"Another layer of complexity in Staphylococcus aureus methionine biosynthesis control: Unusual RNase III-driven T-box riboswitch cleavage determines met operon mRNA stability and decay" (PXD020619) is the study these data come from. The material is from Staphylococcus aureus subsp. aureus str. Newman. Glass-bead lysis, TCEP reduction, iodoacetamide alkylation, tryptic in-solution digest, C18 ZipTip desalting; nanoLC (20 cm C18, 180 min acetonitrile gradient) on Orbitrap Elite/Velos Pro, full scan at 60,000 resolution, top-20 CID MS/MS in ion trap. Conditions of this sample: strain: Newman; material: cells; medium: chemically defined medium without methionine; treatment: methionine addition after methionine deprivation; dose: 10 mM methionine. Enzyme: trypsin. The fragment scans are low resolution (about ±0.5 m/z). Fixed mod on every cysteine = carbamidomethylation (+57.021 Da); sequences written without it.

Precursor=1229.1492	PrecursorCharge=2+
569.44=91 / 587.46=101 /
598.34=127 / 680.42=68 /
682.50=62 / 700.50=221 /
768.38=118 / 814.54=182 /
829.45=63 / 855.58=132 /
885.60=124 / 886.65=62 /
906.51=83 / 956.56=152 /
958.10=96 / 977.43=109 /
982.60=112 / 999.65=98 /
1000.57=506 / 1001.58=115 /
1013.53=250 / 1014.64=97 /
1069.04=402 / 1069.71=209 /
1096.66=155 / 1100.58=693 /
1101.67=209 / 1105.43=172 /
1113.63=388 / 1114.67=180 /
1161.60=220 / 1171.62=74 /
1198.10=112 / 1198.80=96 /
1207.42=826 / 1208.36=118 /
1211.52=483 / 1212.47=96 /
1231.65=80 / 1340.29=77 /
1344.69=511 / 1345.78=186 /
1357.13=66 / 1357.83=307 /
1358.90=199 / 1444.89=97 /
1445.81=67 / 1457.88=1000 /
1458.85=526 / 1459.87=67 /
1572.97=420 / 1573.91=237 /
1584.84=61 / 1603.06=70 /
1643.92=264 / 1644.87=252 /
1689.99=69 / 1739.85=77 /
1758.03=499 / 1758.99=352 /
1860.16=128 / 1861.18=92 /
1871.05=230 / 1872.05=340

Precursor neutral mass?
Neutral mass: 2456.284 Da; formula: (m/z − 1.00728) × 2.

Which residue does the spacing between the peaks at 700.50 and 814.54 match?
The separation is 114.04, consistent with asparagine (N) at residue mass 114.04.

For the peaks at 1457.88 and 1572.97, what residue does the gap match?
Spacing 115.09 -> aspartate (D), residue mass 115.03.

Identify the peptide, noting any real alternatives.
K[+8.0142]LAHEINADLIMSGTSGLNAVER[+10.0083] (prob. 0.99)

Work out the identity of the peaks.
b5-H2O 569.44, b5 587.46, y5 598.34, b6-H2O 682.50, b6 700.50, y7 768.38, b7 814.54, y8 855.58, b8 885.60, b8 isotope 886.65, y9 956.56, b9-H2O 982.60, b9 1000.57, b9 isotope 1001.58, y10 1013.53, y10 isotope 1014.64, y20++ 1069.04, b10-NH3 1096.66, y11 1100.58, y11 isotope 1101.67, b10 1113.63, b10 isotope 1114.67, a11 1198.80, y12 1231.65, y13 1344.69, y13 isotope 1345.78, b12 1357.83, b12 isotope 1358.90, b13 1444.89, b13 isotope 1445.81, y14 1457.88, y14 isotope 1458.85, y15 1572.97, y15 isotope 1573.91, b15-H2O 1584.84, b15 1603.06, y16 1643.92, y16 isotope 1644.87, b16 1689.99, y17-H2O 1739.85, y17 1758.03, y17 isotope 1758.99, b18 1860.16, b18 isotope 1861.18, y18 1871.05

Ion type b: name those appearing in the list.
b5, b6, b7, b8, b9, b10, b12, b13, b15, b16 and b18.